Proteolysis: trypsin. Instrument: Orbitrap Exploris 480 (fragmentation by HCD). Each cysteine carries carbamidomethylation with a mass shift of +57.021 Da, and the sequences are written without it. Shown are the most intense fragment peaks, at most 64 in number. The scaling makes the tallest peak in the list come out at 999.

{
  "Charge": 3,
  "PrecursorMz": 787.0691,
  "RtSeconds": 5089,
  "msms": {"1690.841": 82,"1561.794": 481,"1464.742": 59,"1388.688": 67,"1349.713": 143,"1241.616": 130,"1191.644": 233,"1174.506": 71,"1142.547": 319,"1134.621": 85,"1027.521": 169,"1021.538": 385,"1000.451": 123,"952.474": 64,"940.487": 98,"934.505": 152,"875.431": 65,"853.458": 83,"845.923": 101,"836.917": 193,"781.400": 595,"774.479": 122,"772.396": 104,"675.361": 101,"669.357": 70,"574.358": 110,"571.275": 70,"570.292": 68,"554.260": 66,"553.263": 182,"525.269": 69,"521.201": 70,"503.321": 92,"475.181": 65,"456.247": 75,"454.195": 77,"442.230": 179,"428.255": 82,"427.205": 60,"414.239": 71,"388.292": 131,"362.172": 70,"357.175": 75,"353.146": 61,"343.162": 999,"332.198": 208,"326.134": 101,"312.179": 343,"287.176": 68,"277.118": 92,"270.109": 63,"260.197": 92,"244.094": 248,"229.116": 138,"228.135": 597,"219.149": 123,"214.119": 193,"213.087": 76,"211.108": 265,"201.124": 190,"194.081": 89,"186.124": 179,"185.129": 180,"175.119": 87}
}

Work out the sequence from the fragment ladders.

A precursor at m/z 787.0691 with charge 3+ means a neutral mass of 2358.185 Da.

y series read C-terminus first; origin at water plus a proton (19.018):
y2 260.197: +241.179 = possibly K + L/I (order not shown)
y3 388.292: +128.095 = K
y4 503.321: +115.029 = D
y5 574.358: +71.037 = A
y7 774.479: +200.121 = possibly L/I + S, or T + V (order not shown)
y8 934.505: +160.026 = C(+57.02)
y9 1021.538: +87.033 = S
y10 1134.621: +113.083 = L/I
y11 1191.644: +57.023 = G
y13 1349.713: +158.069 = possibly A + S, or G + T (order not shown)
y14 1464.742: +115.029 = D
y15 1561.794: +97.052 = P
y16 1690.841: +129.047 = E
MH+ exceeds the last y ion by 668.35, corresponding to a stretch that the mass alone does not identify

The b series goes from the N-terminus, and its starting value is a proton (1.007):
b2 228.135: +227.128 = possibly A + R, or L/I + N, or Q + V (order not shown)
b3 343.162: +115.027 = D
b4 456.247: +113.085 = L/I
b5 570.292: +114.045 = N
b6 669.357: +99.065 = V

The steps fix (227.128 Da)DLNVEPD(158.069 Da)GLSC(200.121 Da)ADK(241.179 Da), where a mass stands for residues that they leave open. L stands for leucine or isoleucine, which have the same mass.

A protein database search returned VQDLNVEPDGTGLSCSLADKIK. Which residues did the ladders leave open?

Gap 227.128 -> VQ (227.127)
Gap 158.069 -> GT (158.069)
Gap 200.121 -> SL (200.116)
Gap 241.179 -> IK (241.179)
Calculated mass 2358.174 Da; observed 2358.185 Da.

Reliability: confident, 99%
Peak identities:
186.124	internal NV-CO
201.124	internal LS
211.108	b2-NH3
213.087	internal PD
214.119	internal NV
228.135	b2
244.094	internal QD
260.197	y2
270.109	internal PDG
326.134	b3-NH3
343.162	b3
357.175	internal QDL
388.292	y3
428.255	a4
442.230	internal DLNV
456.247	b4
503.321	y4
553.263	b5-NH3
570.292	b5
574.358	y5
669.357	b6
675.361	y13++
772.396	y15-H2O++
774.479	y7
781.400	y15++
836.917	y16-H2O++
845.923	y16++
934.505	y8
952.474	y18++
1021.538	y9
1134.621	y10
1191.644	y11
1349.713	y13
1464.742	y14
1561.794	y15
1690.841	y16
Probably co-isolated: ALFVDSSAELIDHR (2+, m/z 786.90): y1 175.119, b2 185.129, y2 312.179, b3 332.198, y3 427.205, y7 853.458, y8 940.487, y9 1027.521, y10 1142.547, y11 1241.616, y12 1388.688